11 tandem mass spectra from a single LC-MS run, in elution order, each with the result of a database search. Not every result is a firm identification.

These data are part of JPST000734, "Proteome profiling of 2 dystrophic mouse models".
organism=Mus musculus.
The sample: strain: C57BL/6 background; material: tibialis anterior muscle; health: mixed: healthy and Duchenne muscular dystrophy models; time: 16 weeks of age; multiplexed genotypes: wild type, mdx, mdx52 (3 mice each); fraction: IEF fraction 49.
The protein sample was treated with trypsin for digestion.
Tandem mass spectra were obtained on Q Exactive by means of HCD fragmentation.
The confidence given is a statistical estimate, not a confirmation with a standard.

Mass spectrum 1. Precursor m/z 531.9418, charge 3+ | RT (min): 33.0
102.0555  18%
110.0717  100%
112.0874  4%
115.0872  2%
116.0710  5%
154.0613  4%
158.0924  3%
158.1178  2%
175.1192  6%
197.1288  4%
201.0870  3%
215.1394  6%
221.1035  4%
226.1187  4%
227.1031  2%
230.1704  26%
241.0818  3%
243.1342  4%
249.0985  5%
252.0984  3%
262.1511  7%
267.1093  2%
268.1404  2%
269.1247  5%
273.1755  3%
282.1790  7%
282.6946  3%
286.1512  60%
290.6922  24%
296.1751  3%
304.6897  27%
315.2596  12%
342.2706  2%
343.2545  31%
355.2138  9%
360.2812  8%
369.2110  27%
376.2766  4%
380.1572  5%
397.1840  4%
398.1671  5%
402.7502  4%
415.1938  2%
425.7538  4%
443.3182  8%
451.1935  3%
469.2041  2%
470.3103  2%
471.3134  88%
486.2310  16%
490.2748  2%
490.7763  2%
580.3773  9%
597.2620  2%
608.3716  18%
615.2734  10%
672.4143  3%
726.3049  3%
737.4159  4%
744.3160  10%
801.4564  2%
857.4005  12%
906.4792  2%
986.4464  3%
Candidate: (+229.16)-IQHELEEAEE(-18.01)R
Reliability: 45%
Could also be: (+229.16)-LQHELEEAEE(-18.01)R (45%)
These differ only by I and L, which have the same mass.
Interpreted peaks (top candidate): 102.0555 imm. E, 110.0717 imm. H, 112.0874 imm. R-NH3, 158.0924 y1-NH3, 175.1192 y1, 201.0870 internal EA, 215.1394 internal EL-CO, 230.1704 whole tag, 241.0818 internal EE(-18.01), 243.1342 internal EL, 249.0985 internal HE-H2O, 267.1093 internal HE, 268.1404 y2-H2O, 269.1247 y2-NH3, 286.1512 y2, 296.1751 b3-NH3(2+), 304.6897 b3(2+), 315.2596 a1, 343.2545 b1, 369.2110 b4(2+), 397.1840 y3-H2O, 398.1671 y3-NH3, 415.1938 y3, 425.7538 b5(2+), 443.3182 a2, 469.2041 y4-NH3, 471.3134 b2, 486.2310 y4, 490.2748 b6(2+), 490.7763 b6(2+) isotope, 580.3773 a3, 597.2620 y5-H2O, 608.3716 b3, 615.2734 y5, 726.3049 y6-H2O, 737.4159 b4, 744.3160 y6, 857.4005 y7, 986.4464 y8

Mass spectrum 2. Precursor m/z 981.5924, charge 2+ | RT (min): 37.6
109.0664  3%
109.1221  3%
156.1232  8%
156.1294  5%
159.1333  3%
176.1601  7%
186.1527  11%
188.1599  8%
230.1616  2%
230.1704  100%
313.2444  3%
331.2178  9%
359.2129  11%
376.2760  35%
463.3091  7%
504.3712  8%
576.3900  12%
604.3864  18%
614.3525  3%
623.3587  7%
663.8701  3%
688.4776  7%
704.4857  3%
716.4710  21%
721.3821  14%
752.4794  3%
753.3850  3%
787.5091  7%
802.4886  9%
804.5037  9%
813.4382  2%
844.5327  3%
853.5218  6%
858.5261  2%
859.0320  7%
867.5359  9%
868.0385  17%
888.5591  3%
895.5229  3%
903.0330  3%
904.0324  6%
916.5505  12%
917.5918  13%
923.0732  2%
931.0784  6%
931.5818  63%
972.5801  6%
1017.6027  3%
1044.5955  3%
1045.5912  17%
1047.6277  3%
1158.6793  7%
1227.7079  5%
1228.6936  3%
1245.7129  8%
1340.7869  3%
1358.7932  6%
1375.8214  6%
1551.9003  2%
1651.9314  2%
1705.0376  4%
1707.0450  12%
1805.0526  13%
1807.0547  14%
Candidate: (+229.16)-EK(+229.16)AEELSLK(+100.02)K(+229.16)
Reliability: 90%
Order not shown by the fragments: none
Interpreted peaks: 230.1704 whole tag, 331.2178 a1, 359.2129 b1, 376.2760 y1, 604.3864 y2, 614.3525 b7-H2O(2+), 623.3587 b7(2+), 688.4776 a2, 716.4710 b2, 787.5091 b3, 802.4886 y9(2+), 804.5037 y4, 888.5591 a4, 916.5505 b4, 917.5918 y5, 972.5801 precursor-H2O(2+), 1017.6027 a5, 1045.5912 b5, 1158.6793 b6, 1227.7079 b7-H2O, 1228.6936 b7-NH3, 1245.7129 b7, 1340.7869 b8-H2O, 1358.7932 b8

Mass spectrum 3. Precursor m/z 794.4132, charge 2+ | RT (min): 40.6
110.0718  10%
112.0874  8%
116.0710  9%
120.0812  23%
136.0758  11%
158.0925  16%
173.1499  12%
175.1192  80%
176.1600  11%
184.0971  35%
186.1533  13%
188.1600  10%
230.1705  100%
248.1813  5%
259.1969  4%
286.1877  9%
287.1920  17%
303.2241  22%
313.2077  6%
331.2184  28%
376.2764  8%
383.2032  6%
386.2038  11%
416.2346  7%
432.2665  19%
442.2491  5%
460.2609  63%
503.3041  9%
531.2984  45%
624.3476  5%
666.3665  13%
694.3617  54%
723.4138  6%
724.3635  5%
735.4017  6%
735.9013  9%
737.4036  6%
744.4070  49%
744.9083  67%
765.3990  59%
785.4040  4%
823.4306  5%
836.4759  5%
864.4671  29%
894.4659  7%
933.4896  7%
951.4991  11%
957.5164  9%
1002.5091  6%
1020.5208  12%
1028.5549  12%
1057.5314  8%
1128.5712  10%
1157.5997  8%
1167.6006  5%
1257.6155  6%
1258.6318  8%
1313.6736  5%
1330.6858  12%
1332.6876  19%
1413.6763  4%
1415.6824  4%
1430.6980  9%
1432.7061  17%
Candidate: (+229.16)-TEAYAVSSFK(+100.02)R
Reliability: 90%
Order not shown by the fragments: S8-K10
Interpreted peaks: 112.0874 imm. R-NH3, 120.0812 imm. F, 136.0758 imm. Y, 158.0925 y1-NH3, 175.1192 y1, 230.1705 whole tag, 303.2241 a1, 331.2184 b1, 386.2038 y2-NH3, 432.2665 a2, 442.2491 b2-H2O, 460.2609 b2, 503.3041 a3, 531.2984 b3, 666.3665 a4, 694.3617 b4, 724.3635 y5, 737.4036 a5, 765.3990 b5, 785.4040 precursor-H2O(2+), 823.4306 y6, 836.4759 a6, 864.4671 b6, 894.4659 y7, 933.4896 b7-H2O, 951.4991 b7, 1020.5208 b8-H2O, 1057.5314 y8, 1128.5712 y9, 1167.6006 b9-H2O, 1257.6155 y10

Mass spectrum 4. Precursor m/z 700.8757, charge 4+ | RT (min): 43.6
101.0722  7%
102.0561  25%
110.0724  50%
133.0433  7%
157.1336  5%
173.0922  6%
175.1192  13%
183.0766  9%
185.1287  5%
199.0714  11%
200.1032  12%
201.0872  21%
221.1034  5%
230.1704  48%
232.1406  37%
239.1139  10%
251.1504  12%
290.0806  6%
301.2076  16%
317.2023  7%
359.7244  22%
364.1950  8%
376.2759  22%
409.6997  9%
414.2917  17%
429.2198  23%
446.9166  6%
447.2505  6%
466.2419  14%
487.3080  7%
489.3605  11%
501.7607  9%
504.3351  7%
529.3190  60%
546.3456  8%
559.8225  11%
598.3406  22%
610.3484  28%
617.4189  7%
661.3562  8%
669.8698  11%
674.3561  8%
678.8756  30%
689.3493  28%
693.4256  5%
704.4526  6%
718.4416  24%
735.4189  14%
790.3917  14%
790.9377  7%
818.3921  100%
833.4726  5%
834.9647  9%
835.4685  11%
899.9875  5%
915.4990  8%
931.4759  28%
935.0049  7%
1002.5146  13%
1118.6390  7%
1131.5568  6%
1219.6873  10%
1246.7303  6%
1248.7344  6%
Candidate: (+229.16)-ALDC(+57.02)ELAEAQLHTTAIDK(+229.16)EGR via the M+1 peak
Reliability: 99%
Order not shown by the fragments: A9-Q10, T14-I16, K18-E19
Interpreted peaks: 101.0722 imm. Q, 102.0561 imm. E, 110.0724 imm. H, 133.0433 imm. C(cam), 157.1336 internal LA-CO, 173.0922 internal TA, 175.1192 y1, 183.0766 internal AE-H2O, 185.1287 internal LA, 200.1032 internal AQ, 201.0872 internal AE, 221.1034 internal HT-H2O, 230.1704 whole tag, 232.1406 y2, 239.1139 internal HT, 251.1504 internal LH, 290.0806 internal C(+57.02)E, 301.2076 b1, 359.7244 y4(2+), 414.2917 b2, 487.3080 internal K(+229.16)E, 529.3190 b3, 559.8225 y8(2+), 610.3484 y9(2+), 661.3562 a4, 669.8698 y10-H2O(2+), 678.8756 y10(2+), 689.3493 b4, 718.4416 y4, 735.4189 y11(2+), 790.3917 a5, 790.9377 y12-NH3(2+), 818.3921 b5, 833.4726 y5, 834.9647 y13(2+), 835.4685 y13(2+) isotope, 931.4759 b6, 935.0049 y15(2+), 1002.5146 b7, 1118.6390 y8, 1131.5568 b8, 1219.6873 y9

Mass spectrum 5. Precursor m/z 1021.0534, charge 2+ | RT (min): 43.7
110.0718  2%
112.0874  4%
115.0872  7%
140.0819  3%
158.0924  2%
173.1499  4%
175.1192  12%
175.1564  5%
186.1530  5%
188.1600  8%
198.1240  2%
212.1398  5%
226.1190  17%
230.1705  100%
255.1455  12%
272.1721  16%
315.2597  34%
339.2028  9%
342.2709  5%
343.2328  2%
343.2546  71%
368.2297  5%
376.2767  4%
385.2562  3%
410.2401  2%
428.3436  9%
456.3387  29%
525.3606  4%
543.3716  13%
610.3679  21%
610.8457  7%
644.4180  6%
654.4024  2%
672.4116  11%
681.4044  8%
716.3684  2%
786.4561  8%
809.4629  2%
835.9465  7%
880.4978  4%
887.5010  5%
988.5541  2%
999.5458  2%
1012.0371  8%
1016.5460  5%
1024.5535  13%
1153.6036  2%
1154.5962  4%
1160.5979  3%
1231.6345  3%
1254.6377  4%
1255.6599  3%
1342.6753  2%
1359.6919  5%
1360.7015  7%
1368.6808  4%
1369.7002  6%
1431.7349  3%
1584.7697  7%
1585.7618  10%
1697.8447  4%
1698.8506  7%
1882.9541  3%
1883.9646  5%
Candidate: (+229.16)-LISENTEGSAQAPQLPR via the M+1 peak
Reliability: 99%
Order not shown by the fragments: G8-S9, P13-Q14
Interpreted peaks: 112.0874 imm. R-NH3, 158.0924 y1-NH3, 175.1192 y1, 198.1240 internal PQ-CO, 226.1190 internal PQ, 230.1705 whole tag, 255.1455 y2-NH3, 272.1721 y2, 315.2597 a1, 339.2028 internal PQL, 343.2546 b1, 368.2297 y3-NH3, 385.2562 y3, 410.2401 internal APQL, 428.3436 a2, 456.3387 b2, 525.3606 b3-H2O, 543.3716 b3, 610.3679 y5, 644.4180 a4, 654.4024 b4-H2O, 672.4116 b4, 681.4044 y6, 786.4561 b5, 809.4629 y7, 880.4978 y8, 887.5010 b6, 988.5541 a7, 1012.0371 precursor-NH3(2+), 1016.5460 b7, 1024.5535 y10, 1153.6036 y11, 1160.5979 b9, 1231.6345 b10, 1254.6377 y12, 1342.6753 b11-NH3, 1359.6919 b11, 1360.7015 b11 isotope, 1368.6808 y13, 1584.7697 y15, 1585.7618 y15 isotope, 1697.8447 y16, 1698.8506 y16 isotope

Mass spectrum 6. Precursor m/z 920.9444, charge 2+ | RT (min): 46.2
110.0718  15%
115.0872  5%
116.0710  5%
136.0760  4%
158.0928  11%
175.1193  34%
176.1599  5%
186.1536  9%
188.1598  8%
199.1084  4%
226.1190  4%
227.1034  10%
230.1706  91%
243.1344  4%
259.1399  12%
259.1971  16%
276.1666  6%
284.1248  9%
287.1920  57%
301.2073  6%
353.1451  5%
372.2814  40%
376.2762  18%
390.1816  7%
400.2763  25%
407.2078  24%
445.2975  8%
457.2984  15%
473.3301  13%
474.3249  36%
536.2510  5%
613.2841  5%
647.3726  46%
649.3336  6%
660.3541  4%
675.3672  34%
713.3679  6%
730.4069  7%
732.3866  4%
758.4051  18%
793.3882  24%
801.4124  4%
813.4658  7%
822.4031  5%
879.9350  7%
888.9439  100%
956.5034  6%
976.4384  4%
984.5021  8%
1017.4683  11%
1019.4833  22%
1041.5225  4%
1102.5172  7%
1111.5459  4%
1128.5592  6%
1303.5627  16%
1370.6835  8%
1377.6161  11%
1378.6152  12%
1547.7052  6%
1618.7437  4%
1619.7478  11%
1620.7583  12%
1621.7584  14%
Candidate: (+229.16)-GIGW(+31.99)M(+15.99)PEGSIEMTR
Reliability: 90%
Order not shown by the fragments: P6-E7, G8-S9
Interpreted peaks: 158.0928 y1-NH3, 175.1193 y1, 230.1706 whole tag, 259.1399 y2-NH3, 259.1971 a1, 276.1666 y2, 284.1248 internal PEG, 287.1920 b1, 372.2814 a2, 390.1816 y3-NH3, 400.2763 b2, 407.2078 y3, 457.2984 b3, 536.2510 y4, 613.2841 internal PEGSIE, 647.3726 a4, 649.3336 y5, 675.3672 b4, 758.4051 b5-CH4SO, 793.3882 y7, 822.4031 b5, 888.9439 precursor-CH4SO(2+), 984.5021 b7-CH4SO, 1019.4833 y9, 1041.5225 b8-CH4SO, 1102.5172 y10-CH4SO, 1128.5592 b9-CH4SO, 1370.6835 b11-CH4SO, 1377.6161 y12-CH4SO, 1378.6152 y12-CH4SO isotope, 1547.7052 b12-H2O

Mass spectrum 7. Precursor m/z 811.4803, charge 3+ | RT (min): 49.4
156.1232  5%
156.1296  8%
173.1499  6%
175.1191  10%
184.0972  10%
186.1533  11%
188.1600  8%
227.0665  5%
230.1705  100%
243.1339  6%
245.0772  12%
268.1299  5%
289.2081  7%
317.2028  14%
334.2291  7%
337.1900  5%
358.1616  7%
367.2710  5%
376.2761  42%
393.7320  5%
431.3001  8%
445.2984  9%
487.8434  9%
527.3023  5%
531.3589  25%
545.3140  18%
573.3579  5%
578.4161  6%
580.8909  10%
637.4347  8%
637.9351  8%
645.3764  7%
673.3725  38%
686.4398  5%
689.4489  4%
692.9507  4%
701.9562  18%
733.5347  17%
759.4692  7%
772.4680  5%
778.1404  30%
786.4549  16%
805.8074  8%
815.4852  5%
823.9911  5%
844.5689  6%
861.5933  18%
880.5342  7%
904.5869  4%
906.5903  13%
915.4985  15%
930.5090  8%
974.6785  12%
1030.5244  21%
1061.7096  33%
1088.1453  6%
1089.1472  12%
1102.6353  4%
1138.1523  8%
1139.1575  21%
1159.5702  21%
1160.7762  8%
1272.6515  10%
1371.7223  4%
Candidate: (+229.16)-SK(+100.02)QLEDELVSLQK(+229.16)K(+229.16)
Reliability: 90%
Order not shown by the fragments: none
Interpreted peaks: 227.0665 internal ED-H2O, 230.1705 whole tag, 243.1339 internal LE, 245.0772 internal ED, 289.2081 a1, 317.2028 b1, 337.1900 b3(2+), 358.1616 internal LED, 367.2710 y2(2+), 376.2761 y1, 393.7320 b4(2+), 431.3001 y3(2+), 487.8434 y4(2+), 527.3023 b2-H2O, 531.3589 y5(2+), 545.3140 b2, 580.8909 y6(2+), 637.4347 y7(2+), 637.9351 y7(2+) isotope, 645.3764 a3, 673.3725 b3, 686.4398 internal SLQK(+229.16), 692.9507 y8-H2O(2+), 701.9562 y8(2+), 733.5347 y2, 759.4692 y9(2+), 786.4549 b4, 805.8074 precursor-NH3(3+), 815.4852 y10-NH3(2+), 823.9911 y10(2+), 844.5689 y3-NH3, 861.5933 y3, 880.5342 y11(2+), 915.4985 b5, 974.6785 y4, 1030.5244 b6, 1061.7096 y5, 1159.5702 b7, 1160.7762 y6, 1272.6515 b8, 1371.7223 b9

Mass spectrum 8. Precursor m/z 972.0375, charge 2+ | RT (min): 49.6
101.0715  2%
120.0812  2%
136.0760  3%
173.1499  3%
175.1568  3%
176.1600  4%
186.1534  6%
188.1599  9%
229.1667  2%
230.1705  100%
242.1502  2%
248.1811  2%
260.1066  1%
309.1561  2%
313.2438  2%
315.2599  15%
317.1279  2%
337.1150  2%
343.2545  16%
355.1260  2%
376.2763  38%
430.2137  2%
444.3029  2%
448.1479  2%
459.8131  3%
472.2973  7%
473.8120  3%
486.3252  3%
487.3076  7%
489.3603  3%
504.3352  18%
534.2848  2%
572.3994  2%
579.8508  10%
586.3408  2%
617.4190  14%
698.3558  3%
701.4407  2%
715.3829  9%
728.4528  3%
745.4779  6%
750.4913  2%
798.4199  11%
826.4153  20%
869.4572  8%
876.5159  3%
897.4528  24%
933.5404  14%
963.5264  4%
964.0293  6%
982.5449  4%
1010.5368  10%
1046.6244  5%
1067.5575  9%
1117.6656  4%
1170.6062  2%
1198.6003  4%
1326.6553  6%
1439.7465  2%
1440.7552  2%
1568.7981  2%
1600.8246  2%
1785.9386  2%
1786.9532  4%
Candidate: (+229.16)-IED(-18.01)EQALGMQLQK(+229.16)
Reliability: 75%
Could also be: (+229.16)-IEDE(-18.01)QALGMQLQK(+229.16) (10%)
Same sequence; the site is what is uncertain.
Interpreted peaks (top candidate): 101.0715 imm. Q, 230.1705 whole tag, 242.1502 internal QL, 260.1066 internal MQ, 315.2599 a1, 317.1279 internal GMQ, 337.1150 internal D(-18.01)EQ-H2O, 343.2545 b1, 355.1260 internal D(-18.01)EQ, 376.2763 y1, 430.2137 internal LGMQ, 444.3029 a2, 472.2973 b2, 486.3252 y2-H2O, 487.3076 y2-NH3, 504.3352 y2, 617.4190 y3, 698.3558 b4, 728.4528 y4-NH3, 745.4779 y4, 798.4199 a5, 826.4153 b5, 869.4572 a6, 876.5159 y5, 897.4528 b6, 933.5404 y6, 963.5264 precursor-NH3(2+), 964.0293 precursor-NH3(2+) isotope, 982.5449 a7, 1010.5368 b7, 1046.6244 y7, 1067.5575 b8, 1117.6656 y8, 1170.6062 a9, 1198.6003 b9, 1326.6553 b10, 1439.7465 b11, 1440.7552 b11 isotope, 1600.8246 y12

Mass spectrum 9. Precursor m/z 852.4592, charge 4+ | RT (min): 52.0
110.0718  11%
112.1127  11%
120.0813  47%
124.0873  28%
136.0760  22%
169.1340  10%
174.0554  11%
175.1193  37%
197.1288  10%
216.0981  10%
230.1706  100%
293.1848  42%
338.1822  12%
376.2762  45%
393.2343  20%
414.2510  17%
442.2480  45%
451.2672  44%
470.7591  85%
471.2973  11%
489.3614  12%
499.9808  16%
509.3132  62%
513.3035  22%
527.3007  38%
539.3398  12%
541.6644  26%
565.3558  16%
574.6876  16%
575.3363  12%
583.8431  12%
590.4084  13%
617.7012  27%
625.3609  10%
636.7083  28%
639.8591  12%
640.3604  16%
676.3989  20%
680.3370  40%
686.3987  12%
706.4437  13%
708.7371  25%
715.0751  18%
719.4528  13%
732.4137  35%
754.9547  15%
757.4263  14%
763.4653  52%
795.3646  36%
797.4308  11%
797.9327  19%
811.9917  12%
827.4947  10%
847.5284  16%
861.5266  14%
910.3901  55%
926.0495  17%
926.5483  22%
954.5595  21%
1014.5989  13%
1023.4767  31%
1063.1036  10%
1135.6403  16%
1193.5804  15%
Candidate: (+229.16)-RQLAELNK(+229.16)NPVEGFSAGLIDDNDLYR via the M+1 peak
Reliability: 98%
Order not shown by the fragments: R1-E5, L6-K8, F14-A16, N22-D23
Interpreted peaks: 120.0813 imm. F, 136.0760 imm. Y, 169.1340 internal PV-CO, 175.1193 y1, 197.1288 internal PV, 216.0981 internal SAG, 230.1706 whole tag, 338.1822 y2, 414.2510 b5(2+), 451.2672 y3, 471.2973 b8(3+), 509.3132 b9(3+), 541.6644 b10(3+), 574.6876 b11(3+), 617.7012 b12(3+), 636.7083 b13(3+), 680.3370 y5, 706.4437 b8(2+), 754.9547 b9-NH3(2+), 757.4263 b17(3+), 763.4653 b9(2+), 795.3646 y6, 811.9917 b10(2+), 827.4947 b5, 861.5266 b11(2+), 910.3901 y7, 926.0495 b12(2+), 926.5483 b12(2+) isotope, 954.5595 b13(2+), 1023.4767 y8, 1063.1036 b15-NH3(2+), 1135.6403 b17(2+), 1193.5804 y10

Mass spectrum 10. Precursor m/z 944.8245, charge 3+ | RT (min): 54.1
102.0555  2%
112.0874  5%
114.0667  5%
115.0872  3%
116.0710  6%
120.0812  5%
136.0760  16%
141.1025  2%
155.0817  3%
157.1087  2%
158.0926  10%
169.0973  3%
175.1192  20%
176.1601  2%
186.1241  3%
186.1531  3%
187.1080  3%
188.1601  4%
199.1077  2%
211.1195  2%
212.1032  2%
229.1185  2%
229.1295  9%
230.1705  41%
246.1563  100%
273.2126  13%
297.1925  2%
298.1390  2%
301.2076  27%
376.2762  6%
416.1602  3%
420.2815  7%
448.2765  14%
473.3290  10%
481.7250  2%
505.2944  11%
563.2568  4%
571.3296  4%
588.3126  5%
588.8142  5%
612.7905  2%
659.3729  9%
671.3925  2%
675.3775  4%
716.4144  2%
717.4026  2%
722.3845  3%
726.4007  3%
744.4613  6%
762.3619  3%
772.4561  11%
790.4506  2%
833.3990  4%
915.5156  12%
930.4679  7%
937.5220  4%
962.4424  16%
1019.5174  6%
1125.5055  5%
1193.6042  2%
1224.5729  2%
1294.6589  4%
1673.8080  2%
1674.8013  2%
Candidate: (+229.16)-AFGPGLE(+14.02)PTGC(+57.02)IVDRPAEFTIDAR
Reliability: 40%
Interpreted peaks: 102.0555 imm. E, 112.0874 imm. R-NH3, 120.0812 imm. F, 141.1025 internal PA-CO, 155.0817 internal GP, 157.1087 y1-H2O, 158.0926 y1-NH3, 169.0973 internal PA, 175.1192 y1, 199.1077 internal PT, 212.1032 internal GPG, 229.1185 internal ID, 229.1295 y2-NH3, 230.1705 whole tag, 246.1563 y2, 273.2126 a1, 298.1390 internal PAE, 301.2076 b1, 416.1602 internal PTGC(+57.02), 420.2815 a2, 448.2765 b2, 505.2944 b3, 588.3126 y10(2+), 588.8142 y10(2+) isotope, 659.3729 b5, 722.3845 y6, 744.4613 a6, 772.4561 b6, 915.5156 b7, 1019.5174 y9

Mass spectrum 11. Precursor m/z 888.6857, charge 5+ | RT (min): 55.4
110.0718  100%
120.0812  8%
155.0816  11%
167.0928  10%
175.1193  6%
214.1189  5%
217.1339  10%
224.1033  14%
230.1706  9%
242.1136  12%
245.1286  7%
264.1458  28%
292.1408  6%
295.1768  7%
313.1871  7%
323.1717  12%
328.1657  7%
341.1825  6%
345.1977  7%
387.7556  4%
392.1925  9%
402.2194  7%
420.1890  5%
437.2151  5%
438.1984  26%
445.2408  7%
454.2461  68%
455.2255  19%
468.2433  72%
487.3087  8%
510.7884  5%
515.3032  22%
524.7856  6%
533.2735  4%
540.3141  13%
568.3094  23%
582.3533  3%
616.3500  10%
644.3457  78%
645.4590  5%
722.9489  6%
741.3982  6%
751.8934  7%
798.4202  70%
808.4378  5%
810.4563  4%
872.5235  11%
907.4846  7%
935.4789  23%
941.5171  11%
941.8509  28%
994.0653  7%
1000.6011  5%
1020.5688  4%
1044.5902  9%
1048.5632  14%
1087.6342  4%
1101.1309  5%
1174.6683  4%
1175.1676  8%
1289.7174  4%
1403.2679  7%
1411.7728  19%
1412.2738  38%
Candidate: (+229.16)-DGIEPGHIPGSVNIPFTEFLTNEGLEK(+229.16)SPEEIK(+229.16)R via the M+2 peak
Reliability: 99%
Order not shown by the fragments: P9-N13, P15-F16, T17-E18, N22-E23, G24-E26, P29-E30, I32-K33
Interpreted peaks: 110.0718 imm. H, 120.0812 imm. F, 155.0816 internal PG, 175.1193 y1, 214.1189 internal VN, 217.1339 internal PF-CO, 224.1033 internal PGS-H2O, 230.1706 whole tag, 242.1136 internal PGS, 245.1286 internal PF, 292.1408 internal PGH, 341.1825 internal PGSV, 345.1977 b1, 387.7556 y4(2+), 402.2194 b2, 455.2255 internal PGSVN, 468.2433 b7(2+), 487.3087 a3, 515.3032 b3, 524.7856 b8(2+), 568.3094 internal PGSVNI, 616.3500 a4, 644.3457 b4, 645.4590 y3, 722.9489 y8(2+), 741.3982 b5, 751.8934 b13(2+), 798.4202 b6, 808.4378 b14(2+), 872.5235 y11(2+), 907.4846 a7, 935.4789 b7, 941.5171 y20(3+), 941.8509 y20(3+) isotope, 994.0653 y13(2+), 1000.6011 y6, 1020.5688 a8, 1044.5902 y14(2+), 1048.5632 b8, 1087.6342 y7, 1101.1309 y15(2+), 1174.6683 y16(2+), 1175.1676 y16(2+) isotope, 1289.7174 y18(2+), 1403.2679 y20-NH3(2+), 1411.7728 y20(2+), 1412.2738 y20(2+) isotope